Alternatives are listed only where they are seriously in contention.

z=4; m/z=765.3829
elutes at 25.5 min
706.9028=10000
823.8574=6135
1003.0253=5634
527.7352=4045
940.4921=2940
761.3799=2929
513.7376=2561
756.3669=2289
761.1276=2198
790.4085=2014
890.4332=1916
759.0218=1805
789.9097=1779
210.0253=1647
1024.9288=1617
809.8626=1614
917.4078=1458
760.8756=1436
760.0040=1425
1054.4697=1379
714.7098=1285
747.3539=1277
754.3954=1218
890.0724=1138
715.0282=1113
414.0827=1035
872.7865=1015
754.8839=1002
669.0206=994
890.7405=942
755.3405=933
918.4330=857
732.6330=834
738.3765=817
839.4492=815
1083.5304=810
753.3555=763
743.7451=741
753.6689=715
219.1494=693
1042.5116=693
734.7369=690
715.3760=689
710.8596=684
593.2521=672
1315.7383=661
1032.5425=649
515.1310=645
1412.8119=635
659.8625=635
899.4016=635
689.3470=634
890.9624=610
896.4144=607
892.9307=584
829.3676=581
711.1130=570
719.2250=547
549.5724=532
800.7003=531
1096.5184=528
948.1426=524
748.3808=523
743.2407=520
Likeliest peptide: MSSHHLSHHPCSPAHPPSTAEGLSLSLIK
Confidence in the match: very likely
Modified residues: none; Theoretical neutral mass: 3057.4913 Da; Precursor mass error: +3.7 ppm; Backbone bonds with an ion: 8 of 28; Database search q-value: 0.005; Protein's organism: Mus musculus
Fragment assignments: b9^2+ = 527.7352; b15^3+ = 549.5724; int. PCSPAH = 593.2521; y20^3+ = 669.0206; y14^2+ = 706.9028; y27^4+ = 710.8596; y27^4+ M+1 = 711.1130; y21^3+ = 714.7098; b14^2+ = 755.3405; precursor-H2O^4+ = 760.8756; precursor-NH3^4+ = 761.1276; precursor-NH3^4+ M+1 = 761.3799; b15^2+ = 823.8574; b24^3+ = 829.3676; y25^3+ = 872.7865; b8-H2O = 899.4016; b8 = 917.4078; y20^2+ = 1003.0253; b9 = 1054.4697; y13 = 1315.7383; y14 = 1412.8119

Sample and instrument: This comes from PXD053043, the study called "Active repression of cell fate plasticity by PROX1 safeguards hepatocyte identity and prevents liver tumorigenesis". Organism(s): Mus musculus. Recorded for this sample: strain: C57BL/6N; extract: nuclear lysate immunoprecipitation. Proteins were digested with trypsin. The measurements used Orbitrap Exploris 480 as the mass spectrometer and HCD for fragmentation.